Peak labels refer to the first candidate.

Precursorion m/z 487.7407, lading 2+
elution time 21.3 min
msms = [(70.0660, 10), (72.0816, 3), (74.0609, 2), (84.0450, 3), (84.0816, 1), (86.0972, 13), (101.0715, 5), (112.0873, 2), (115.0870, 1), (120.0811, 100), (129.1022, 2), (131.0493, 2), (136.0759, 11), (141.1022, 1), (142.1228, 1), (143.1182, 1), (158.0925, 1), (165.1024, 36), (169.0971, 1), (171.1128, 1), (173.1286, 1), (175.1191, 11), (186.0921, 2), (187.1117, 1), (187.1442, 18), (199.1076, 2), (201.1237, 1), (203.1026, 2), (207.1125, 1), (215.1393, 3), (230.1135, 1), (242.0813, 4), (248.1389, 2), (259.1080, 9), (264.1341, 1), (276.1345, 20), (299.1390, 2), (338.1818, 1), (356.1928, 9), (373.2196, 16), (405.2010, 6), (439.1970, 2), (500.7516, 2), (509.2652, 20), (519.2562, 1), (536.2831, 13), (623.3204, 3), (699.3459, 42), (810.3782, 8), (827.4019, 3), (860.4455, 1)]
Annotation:
120.08  F immonium
699.35  y5
276.13  b2
373.22  y3
536.28  y4
136.08  Y immonium
175.12  y1
70.07  P immonium
356.19  y3-17
259.11  b2-17
810.38  y6-17
405.20  y6-18^2+
101.07  Q immonium
827.40  y6
84.05  Q-17 immonium
74.06  T immonium
199.11  int. PT
439.20  b3
112.09  R-17 immonium
248.14  a2
519.26  y4-17
158.09  y1-17
171.11  int. PT-28
First choice: FQYYPTR
Match confidence: 99%
Modified residues: none | Elemental formula: C47H63N11O12 | Error: +1.1 ppm | Backbone bonds with an ion: 5 of 6 | Source protein: DUF481 domain-containing protein (MXAN_6090, Q1CZE8) | Protein positions: 232-238 | Observed mass: 973.467 Da

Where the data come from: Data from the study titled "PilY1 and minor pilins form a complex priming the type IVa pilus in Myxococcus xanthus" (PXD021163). Sample origin: Myxococcus xanthus DK 1622. Experimental condition: strain: DK1622 derivative. The proteins had been digested by trypsin. The peptides were measured on Q Exactive.